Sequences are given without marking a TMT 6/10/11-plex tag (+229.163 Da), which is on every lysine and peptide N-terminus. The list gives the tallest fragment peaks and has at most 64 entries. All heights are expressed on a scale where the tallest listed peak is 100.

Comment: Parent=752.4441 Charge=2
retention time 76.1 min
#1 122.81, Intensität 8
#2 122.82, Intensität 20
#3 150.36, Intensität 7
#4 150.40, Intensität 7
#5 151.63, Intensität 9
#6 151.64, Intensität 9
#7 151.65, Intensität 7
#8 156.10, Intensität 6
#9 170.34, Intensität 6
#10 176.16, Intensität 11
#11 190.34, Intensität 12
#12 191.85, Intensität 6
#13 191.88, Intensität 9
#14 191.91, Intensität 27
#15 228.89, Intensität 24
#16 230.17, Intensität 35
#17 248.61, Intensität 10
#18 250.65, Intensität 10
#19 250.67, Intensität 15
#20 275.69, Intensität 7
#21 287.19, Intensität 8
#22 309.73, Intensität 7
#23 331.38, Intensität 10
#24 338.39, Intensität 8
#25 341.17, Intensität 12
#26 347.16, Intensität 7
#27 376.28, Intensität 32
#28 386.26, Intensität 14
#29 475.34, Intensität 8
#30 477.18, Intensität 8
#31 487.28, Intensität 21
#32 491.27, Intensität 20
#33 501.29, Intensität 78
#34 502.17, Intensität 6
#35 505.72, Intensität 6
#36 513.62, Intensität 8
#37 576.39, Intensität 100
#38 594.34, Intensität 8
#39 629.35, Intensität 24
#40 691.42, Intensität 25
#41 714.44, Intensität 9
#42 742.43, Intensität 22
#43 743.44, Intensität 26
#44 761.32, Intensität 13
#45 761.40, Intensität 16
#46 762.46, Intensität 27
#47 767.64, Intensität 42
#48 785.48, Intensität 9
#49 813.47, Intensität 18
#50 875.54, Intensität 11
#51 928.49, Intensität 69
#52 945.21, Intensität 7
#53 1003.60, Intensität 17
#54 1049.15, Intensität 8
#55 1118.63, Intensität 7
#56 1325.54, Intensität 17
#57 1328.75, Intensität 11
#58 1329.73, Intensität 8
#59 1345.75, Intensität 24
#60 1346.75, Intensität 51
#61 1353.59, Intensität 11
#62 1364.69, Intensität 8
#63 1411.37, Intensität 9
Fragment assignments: y1 +K (376.28) | y2 +V (475.34) | y3 +T (576.39) | y4 +N(+0.98) (691.42) | y5 +A (762.46) | y6 +L (875.54) | y7 +Q (1003.60) | y8 +D (1118.63) | b1 +G (287.19) | b2 +V (386.26) | b3 +D (501.29) | b4 +Q (629.35) | b5 +L (742.43) | b6 +A (813.47) | b7 +N(+0.98) (928.49) | a5 (714.44) | a6 (785.48) | parent-H2O++ (743.44) | tag ion (230.17)
Candidate sequences: {"GVDQLAN(+0.98)TVK": 0.99}
Mods: deamidation on N7; Molecular formula: C60[13C]8H116N14[15N]2O21; Calculated mass: 1502.8710 Da; Precursor mass error: +1.8 ppm; Bonds covered: 9 of 9; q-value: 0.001; Observed mass: 1502.874 Da; Residues the ladder does not order: none

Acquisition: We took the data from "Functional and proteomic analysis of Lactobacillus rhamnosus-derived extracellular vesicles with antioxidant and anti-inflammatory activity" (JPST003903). Sample: Lacticaseibacillus rhamnosus. Digestion: trypsin. Fragmentation technique: HCD.